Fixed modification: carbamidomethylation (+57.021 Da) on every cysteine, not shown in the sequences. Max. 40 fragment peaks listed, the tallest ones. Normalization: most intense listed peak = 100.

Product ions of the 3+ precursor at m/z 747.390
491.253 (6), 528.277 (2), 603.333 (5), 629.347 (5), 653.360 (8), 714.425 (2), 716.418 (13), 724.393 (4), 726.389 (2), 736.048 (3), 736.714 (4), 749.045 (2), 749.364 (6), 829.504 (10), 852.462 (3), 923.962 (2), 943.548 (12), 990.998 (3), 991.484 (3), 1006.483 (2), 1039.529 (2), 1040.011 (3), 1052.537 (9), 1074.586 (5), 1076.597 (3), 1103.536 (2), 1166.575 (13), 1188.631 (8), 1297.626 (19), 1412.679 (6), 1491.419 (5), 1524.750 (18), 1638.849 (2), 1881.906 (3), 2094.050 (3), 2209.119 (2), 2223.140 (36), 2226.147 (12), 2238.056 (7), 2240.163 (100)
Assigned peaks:
y5: 603.333
y6: 716.418
y7: 829.504
y8: 943.548
y9: 1074.586
y10: 1188.631
b5: 653.360
b6: 724.393
b7: 852.462
b8^2: 491.253
b9: 1052.537
b10: 1166.575
b11: 1297.626
b13: 1524.750
b16: 1881.906
b17^2: 990.998
b18: 2094.050
parent: 2240.163
Leading candidate: SHTIK[hydroxyisobutyryl]AQEANMNLLDEVLK
Match probability: 90%
Bond coverage: 13 of 18; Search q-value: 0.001; Protein match: Alpha-aminoadipic semialdehyde synthase, mitochondrial (Aass, Q99K67); Position in protein: 110-128; Species: Mus musculus; Measured neutral mass: 2239.148 Da

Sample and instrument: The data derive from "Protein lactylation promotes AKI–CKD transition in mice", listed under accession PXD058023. The origin of the sample is Mus musculus. The sample: material: kidney. The digest was prepared with trypsin. The instrument in this experiment was timsTOF Pro. Multiply charged fragments may be listed at their singly charged m/z, since the data were charge-deconvoluted.